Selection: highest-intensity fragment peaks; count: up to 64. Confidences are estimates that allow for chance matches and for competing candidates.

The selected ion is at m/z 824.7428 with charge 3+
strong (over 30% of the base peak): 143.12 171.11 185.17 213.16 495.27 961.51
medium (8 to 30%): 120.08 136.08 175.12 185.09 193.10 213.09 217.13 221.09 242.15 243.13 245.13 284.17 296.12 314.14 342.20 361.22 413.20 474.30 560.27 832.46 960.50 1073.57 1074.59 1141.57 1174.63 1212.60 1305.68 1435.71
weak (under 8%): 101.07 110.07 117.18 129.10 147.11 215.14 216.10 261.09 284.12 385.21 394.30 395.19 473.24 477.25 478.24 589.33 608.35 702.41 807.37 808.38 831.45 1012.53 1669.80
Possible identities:
* VAAPDTVFPFSQAESVW(+31.99)LPNHK	0.40
Ions assigned: 171.11: b2; 495.27: y4; 143.12: a2; 314.14: internal-PDT; 560.27: internal-PDTVF; 242.15: b3; 120.08: F immonium; 296.12: internal-PDT-H2O; 413.20: internal-PDTV; 284.17: y2; 1212.60: y10; 1141.57: y9; 147.11: y1; 101.07: Q immonium; 1012.53: y8; 284.12: internal-APD; 110.07: H immonium; 608.35: y5; 129.10: y1-H2O; 477.25: y4-H2O; 478.24: y4-NH3

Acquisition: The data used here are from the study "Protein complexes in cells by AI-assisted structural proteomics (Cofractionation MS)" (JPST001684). The sample was obtained from Bacillus subtilis subsp. subtilis str. 168. Sample conditions: strain: 168. The protein sample was treated with trypsin for digestion. The data come from Q Exactive.